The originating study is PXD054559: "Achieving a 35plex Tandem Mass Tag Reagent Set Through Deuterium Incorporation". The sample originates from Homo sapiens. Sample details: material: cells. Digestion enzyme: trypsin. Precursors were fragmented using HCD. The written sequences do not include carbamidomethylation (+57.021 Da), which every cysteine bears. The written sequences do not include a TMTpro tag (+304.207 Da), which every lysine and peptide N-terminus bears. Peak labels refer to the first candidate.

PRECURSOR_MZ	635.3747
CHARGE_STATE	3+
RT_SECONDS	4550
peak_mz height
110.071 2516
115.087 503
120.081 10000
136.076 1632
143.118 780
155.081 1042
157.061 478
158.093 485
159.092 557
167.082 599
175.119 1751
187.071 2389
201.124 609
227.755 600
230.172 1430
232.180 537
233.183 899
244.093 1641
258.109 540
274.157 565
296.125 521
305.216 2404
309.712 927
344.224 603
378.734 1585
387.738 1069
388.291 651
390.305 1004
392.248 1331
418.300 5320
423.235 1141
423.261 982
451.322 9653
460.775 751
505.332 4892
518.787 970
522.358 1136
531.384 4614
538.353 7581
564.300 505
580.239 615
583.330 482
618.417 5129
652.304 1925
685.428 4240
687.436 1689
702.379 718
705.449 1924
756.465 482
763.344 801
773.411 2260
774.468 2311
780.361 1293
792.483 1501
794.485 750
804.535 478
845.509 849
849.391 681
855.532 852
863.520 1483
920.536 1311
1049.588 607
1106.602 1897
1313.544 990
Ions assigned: 120.081 imm F, 187.071 internal GE, 201.124 internal IS, 244.093 internal GEG, 258.109 internal AGE, 305.216 tag ion, 392.248 b1, 451.322 y1, 505.332 b2, 538.353 y2, 618.417 b3, 685.428 y3, 687.436 b4-H2O, 705.449 b4, 774.468 b5-H2O, 792.483 b5, 845.509 b6-H2O, 855.532 y5, 863.520 b6, 920.536 b7, 1049.588 b8, 1106.602 b9
Hits:
1. SLISSAGEGLFSK (0.99)
Modifications: only the fixed ones | Formula: C73[13C]14H144N16[15N]4O26 | Intensity explained: 58% | Protein's organism: Homo sapiens